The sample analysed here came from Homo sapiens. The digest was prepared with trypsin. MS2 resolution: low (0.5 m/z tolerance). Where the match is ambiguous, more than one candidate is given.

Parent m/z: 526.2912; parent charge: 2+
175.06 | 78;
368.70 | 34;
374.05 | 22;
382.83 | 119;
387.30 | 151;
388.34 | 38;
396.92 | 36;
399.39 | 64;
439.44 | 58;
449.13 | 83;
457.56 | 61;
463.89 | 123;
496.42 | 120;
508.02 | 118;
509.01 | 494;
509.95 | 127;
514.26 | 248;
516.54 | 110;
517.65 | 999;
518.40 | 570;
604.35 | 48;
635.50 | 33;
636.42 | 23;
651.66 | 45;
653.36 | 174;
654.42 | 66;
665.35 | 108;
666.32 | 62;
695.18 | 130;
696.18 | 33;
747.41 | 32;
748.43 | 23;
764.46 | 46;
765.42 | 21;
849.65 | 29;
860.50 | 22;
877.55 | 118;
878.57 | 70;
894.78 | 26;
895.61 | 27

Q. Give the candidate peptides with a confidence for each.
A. NQRHEVLR (almost certain, 99%)

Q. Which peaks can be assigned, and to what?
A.
175.06 → y1+
382.83 → b6++
387.30 → y3+
388.34 → y3+ iso1
399.39 → b3+
516.54 → y4+
517.65 → prec-H2O++
635.50 → y5-H2O+
653.36 → y5+
654.42 → y5+ iso1
665.35 → b5+
666.32 → b5+ iso1
747.41 → b6-NH3+
764.46 → b6+
765.42 → b6+ iso1
860.50 → b7-NH3+
877.55 → b7+
878.57 → b7+ iso1